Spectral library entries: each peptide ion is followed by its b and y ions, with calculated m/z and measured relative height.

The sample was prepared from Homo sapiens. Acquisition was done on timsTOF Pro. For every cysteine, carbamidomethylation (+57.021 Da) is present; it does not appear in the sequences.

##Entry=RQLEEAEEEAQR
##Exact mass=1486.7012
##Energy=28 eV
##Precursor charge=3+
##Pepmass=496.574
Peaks
* 985.458 -> 18.3 (b8);
* 961.422 -> 9.7 (y8);
* 856.416 -> 29.6 (b7);
* 832.380 -> 31.9 (y7);
* 761.342 -> 28.8 (y6);
* 727.373 -> 33.5 (b6);
* 666.307 -> 49.0 (y11++);
* 656.336 -> 100.0 (b5);
* 632.300 -> 93.4 (y5);
* 527.294 -> 27.6 (b4);
* 503.257 -> 49.4 (y4);
* 398.251 -> 29.6 (b3);
* 374.215 -> 28.8 (y3);
* 303.178 -> 14.0 (y2);
* 285.167 -> 19.8 (b2)

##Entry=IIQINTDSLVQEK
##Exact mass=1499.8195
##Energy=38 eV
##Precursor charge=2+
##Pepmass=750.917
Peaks
* 1274.659 -> 41.8 (y11);
* 1146.600 -> 40.8 (y10);
* 1033.516 -> 100.0 (y9);
* 919.473 -> 53.5 (y8);
* 818.425 -> 61.0 (y7);
* 703.398 -> 42.7 (y6);
* 683.409 -> 46.5 (b6);
* 616.366 -> 39.9 (y5);
* 582.361 -> 31.0 (b5);
* 503.282 -> 52.1 (y4);
* 468.318 -> 20.2 (b4);
* 404.214 -> 39.0 (y3);
* 355.234 -> 77.9 (b3);
* 227.175 -> 80.3 (b2)

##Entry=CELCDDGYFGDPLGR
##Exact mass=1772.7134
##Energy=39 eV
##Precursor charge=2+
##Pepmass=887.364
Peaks
* 1484.647 -> 41.9 (y13);
* 1371.563 -> 19.4 (y12);
* 1332.451 -> 18.0 (b11);
* 1217.424 -> 26.7 (b10);
* 1211.533 -> 59.4 (y11);
* 1160.402 -> 17.5 (b9);
* 1096.506 -> 33.2 (y10);
* 1013.334 -> 24.4 (b8);
* 981.479 -> 31.8 (y9);
* 924.457 -> 30.4 (y8);
* 850.271 -> 26.3 (b7);
* 793.249 -> 55.3 (b6);
* 761.394 -> 95.8 (y7);
* 678.222 -> 39.6 (b5);
* 614.326 -> 100.0 (y6);
* 563.195 -> 27.2 (b4);
* 557.304 -> 37.8 (y5);
* 442.277 -> 33.6 (y4);
* 403.165 -> 47.9 (b3);
* 290.081 -> 37.3 (b2);
* 232.140 -> 44.7 (y2)

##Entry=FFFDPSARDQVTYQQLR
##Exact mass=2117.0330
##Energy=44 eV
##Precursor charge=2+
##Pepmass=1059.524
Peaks
* 1150.585 -> 80.8 (y9);
* 907.500 -> 100.0 (y7);
* 812.361 -> 72.8 (b7);
* 808.431 -> 54.4 (y6);
* 707.383 -> 68.0 (y5);
* 654.292 -> 74.4 (b5);
* 557.239 -> 78.4 (b4);
* 544.320 -> 90.4 (y4);
* 442.213 -> 44.0 (b3);
* 416.262 -> 68.8 (y3)

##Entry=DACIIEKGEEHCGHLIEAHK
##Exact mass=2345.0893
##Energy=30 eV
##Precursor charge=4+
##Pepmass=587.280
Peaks
* 1016.472 -> 36.8 (b9);
* 943.963 -> 77.8 (y16++);
* 904.500 -> 34.7 (y8);
* 830.408 -> 6.2 (b7);
* 822.899 -> 100.0 (y14++);
* 818.846 -> 84.0 (b14++);
* 758.852 -> 69.4 (y13++);
* 710.420 -> 47.2 (y6);
* 665.820 -> 62.5 (y11++);
* 597.336 -> 55.6 (y5);
* 573.261 -> 88.9 (b10++);
* 532.769 -> 90.3 (y9++);
* 347.102 -> 74.3 (b3)

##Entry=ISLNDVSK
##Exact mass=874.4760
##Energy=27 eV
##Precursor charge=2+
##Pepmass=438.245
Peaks
* 762.399 -> 100.0 (y7);
* 675.367 -> 41.2 (y6);
* 562.283 -> 28.2 (y5);
* 448.240 -> 21.0 (y4);
* 333.213 -> 44.8 (y3)

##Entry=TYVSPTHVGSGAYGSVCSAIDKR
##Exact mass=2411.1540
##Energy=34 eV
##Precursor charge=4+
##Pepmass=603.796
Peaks
* 1527.722 -> 5.5 (y15);
* 1157.559 -> 39.3 (b12);
* 1092.547 -> 31.5 (y10);
* 1074.529 -> 14.6 (y21++);
* 1035.525 -> 30.1 (y9);
* 948.493 -> 22.8 (y8);
* 882.428 -> 44.8 (y17++);
* 849.425 -> 100.0 (y7);
* 813.899 -> 53.9 (y16++);
* 764.365 -> 53.4 (y15++);
* 689.394 -> 47.9 (y6);
* 628.309 -> 39.7 (y11++);
* 602.362 -> 25.6 (y5);
* 579.283 -> 35.6 (b12++);
* 474.750 -> 73.0 (y8++);
* 425.216 -> 34.7 (y7++);
* 418.241 -> 41.1 (y3);
* 345.201 -> 38.4 (y6++);
* 303.214 -> 44.8 (y2);
* 265.118 -> 28.3 (b2)